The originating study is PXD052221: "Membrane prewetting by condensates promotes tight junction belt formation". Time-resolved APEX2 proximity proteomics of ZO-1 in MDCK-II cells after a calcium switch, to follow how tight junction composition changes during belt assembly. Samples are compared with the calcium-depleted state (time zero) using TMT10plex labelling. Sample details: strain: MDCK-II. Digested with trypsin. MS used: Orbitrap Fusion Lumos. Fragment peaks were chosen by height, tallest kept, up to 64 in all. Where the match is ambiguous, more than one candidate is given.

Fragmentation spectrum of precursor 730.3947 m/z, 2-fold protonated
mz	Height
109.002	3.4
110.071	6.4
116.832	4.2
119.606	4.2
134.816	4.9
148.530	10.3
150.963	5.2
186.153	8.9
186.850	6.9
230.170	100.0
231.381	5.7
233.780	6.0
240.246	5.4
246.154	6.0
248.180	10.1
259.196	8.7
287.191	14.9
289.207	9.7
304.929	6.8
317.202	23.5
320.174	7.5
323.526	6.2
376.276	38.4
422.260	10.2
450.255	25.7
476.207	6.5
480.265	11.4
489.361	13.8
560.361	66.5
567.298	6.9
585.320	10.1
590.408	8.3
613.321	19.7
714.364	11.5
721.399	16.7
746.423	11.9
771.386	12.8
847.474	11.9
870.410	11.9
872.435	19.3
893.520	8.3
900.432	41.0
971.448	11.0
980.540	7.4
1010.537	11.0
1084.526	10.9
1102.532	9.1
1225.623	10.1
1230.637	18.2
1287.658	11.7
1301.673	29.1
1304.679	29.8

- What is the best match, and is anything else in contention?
  (tmt)-GYYTGEPSK(tmt)
Match probability: 0.99
Alternative assignments: none found

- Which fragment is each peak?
  230.170 [tag ion]; 259.196 [a1]; 287.191 [b1]; 376.276 [y1]; 422.260 [a2]; 450.255 [b2]; 560.361 [y3]; 585.320 [a3]; 613.321 [b3]; 714.364 [b4]; 721.399 [p-H2O++]; 746.423 [y5]; 771.386 [b5]; 847.474 [y6]; 872.435 [a6]; 900.432 [b6]; 1010.537 [y7]; 1084.526 [b8]